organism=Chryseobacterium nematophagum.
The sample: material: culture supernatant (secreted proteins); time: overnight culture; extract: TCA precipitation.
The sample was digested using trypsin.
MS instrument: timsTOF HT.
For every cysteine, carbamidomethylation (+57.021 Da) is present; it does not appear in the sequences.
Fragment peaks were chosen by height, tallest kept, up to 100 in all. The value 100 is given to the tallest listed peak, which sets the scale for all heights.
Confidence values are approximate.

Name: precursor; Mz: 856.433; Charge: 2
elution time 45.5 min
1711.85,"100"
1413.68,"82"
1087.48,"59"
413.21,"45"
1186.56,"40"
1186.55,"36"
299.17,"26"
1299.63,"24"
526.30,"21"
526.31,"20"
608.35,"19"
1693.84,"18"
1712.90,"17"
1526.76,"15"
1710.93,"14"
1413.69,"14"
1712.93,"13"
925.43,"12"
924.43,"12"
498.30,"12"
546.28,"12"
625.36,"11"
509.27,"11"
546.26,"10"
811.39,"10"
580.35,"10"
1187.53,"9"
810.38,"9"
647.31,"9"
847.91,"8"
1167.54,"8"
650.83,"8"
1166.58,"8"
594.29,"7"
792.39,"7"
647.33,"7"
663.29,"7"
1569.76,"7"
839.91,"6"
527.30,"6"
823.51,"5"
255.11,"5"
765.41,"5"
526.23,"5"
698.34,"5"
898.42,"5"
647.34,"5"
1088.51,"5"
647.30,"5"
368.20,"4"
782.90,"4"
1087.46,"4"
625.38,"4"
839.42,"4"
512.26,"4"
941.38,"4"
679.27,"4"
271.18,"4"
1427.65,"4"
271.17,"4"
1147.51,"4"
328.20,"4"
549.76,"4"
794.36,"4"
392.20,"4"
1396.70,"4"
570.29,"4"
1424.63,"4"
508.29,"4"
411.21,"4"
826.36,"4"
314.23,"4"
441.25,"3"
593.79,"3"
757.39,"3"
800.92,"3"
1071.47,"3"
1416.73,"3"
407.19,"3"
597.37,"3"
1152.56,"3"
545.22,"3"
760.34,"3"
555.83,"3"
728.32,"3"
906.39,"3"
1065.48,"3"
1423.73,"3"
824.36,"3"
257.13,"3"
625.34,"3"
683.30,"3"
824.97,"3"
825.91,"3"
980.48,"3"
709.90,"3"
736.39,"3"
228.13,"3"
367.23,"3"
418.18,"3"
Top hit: NAINIVYNYTHFDK - 99%
PTMs: none
Matched intensity: 55%
Cleavages seen: 9 of 13
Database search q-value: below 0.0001
Observed mass: 1710.851 Da
Order not shown by the fragments: N1-A2, H11-K14
Matched peaks:
m/z 271.17: a3+
m/z 299.17: b3+
m/z 413.21: b4+
m/z 498.30: a5+
m/z 508.29: b5-H2O+
m/z 509.27: b5-NH3+
m/z 526.30: b5+
m/z 546.26: y4+
m/z 593.79: y9++
m/z 597.37: a6+
m/z 608.35: b6-NH3+
m/z 625.36: b6+
m/z 647.31: y5+
m/z 698.34: y11-H2O++
m/z 810.38: y6+
m/z 847.91: precursor-NH3++
m/z 924.43: y7+
m/z 925.43: y7+ isotope
m/z 1087.48: y8+
m/z 1166.58: b10+
m/z 1186.55: y9+
m/z 1299.63: y10+
m/z 1413.68: y11+
m/z 1526.76: y12+
m/z 1711.85: precursor+